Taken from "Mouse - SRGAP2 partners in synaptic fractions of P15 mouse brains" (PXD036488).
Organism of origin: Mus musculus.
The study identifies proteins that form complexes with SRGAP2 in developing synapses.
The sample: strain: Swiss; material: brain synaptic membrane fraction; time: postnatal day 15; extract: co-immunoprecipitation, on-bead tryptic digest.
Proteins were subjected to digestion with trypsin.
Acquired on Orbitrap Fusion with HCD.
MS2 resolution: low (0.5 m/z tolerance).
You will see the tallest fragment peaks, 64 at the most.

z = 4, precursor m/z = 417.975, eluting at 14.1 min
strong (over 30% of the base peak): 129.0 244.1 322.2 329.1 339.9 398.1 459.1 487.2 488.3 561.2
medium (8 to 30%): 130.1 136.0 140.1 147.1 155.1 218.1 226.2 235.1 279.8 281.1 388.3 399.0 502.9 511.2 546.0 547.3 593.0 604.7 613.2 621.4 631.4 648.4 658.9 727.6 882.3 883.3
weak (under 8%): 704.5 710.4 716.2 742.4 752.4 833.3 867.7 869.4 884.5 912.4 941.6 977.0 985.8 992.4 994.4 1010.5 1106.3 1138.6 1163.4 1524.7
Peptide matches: {"RTASAATKPHSPGYPK": 0.99}
Monoisotopic mass: 1667.8744 Da | Matched intensity: 56% | Backbone bonds with an ion: 9 of 15 | Neutral mass: 1667.871 Da | Order taken from the database: R1-A3, S4-A5, P9-H10, P12-Y14
Peak identities:
129.0 a1 or y1-18
136.0 immonium Y
147.1 y1
226.2 y2-18
235.1 b5-18^2+
244.1 y2
279.8 b6^2+
281.1 y5^2+
329.1 b3
398.1 b4-18
487.2 b5
511.2 b10^2+
546.0 b11-18^2+
547.3 y10-18^2+
561.2 y5
648.4 y6
704.5 b14-18^2+
882.3 y8
883.3 y8 M+1
992.4 y9-18
1010.5 y9